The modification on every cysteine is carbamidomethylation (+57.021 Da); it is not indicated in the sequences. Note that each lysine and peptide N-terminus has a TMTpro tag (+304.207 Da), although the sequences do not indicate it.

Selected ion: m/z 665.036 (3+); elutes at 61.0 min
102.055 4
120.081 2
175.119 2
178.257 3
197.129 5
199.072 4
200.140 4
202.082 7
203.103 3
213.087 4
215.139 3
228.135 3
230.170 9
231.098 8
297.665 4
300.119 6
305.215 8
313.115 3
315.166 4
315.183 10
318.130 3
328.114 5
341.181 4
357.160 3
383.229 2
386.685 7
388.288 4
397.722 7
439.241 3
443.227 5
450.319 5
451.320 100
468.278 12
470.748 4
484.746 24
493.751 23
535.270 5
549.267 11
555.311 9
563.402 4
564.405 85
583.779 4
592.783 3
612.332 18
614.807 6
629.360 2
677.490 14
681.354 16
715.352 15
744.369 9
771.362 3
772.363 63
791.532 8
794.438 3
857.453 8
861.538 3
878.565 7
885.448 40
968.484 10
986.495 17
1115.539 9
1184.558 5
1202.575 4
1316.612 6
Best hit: YSGCLTESNLIK (very high, 99%)
PTMs: only the fixed ones
Calculated monoisotopic mass: 1992.0847 Da
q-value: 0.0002
Protein match: Protein-glutamine gamma-glutamyltransferase 2 (Tgm2, P21981)
Ion assignments:
imm E 102.055
int(LT-H2O) 197.129
int(NL-CO) 200.140
int(SN) 202.082
int(TE-CO) 203.103
int(TE-H2O) 213.087
int(LT) 215.139
int(NL) 228.135
int(TE) 231.098
int(TES-H2O) 300.119
intact tag 305.215
int(SNL) 315.166
int(TES) 318.130
y1 451.320
b1 468.278
b2 555.311
y2 564.405
b3 612.332
y3 677.490
a4 744.369
b4 772.363
y4 791.532
a5 857.453
y5-NH3 861.538
y5 878.565
b5 885.448
b6-H2O 968.484
b6 986.495
b7 1115.539
b8-H2O 1184.558
b8 1202.575
b9 1316.612

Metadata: The sample material stems from Mus musculus. Experimental condition: material: heart. The protein sample was treated with trypsin for digestion. MS instrument: Orbitrap Fusion Lumos | fragmentation: HCD.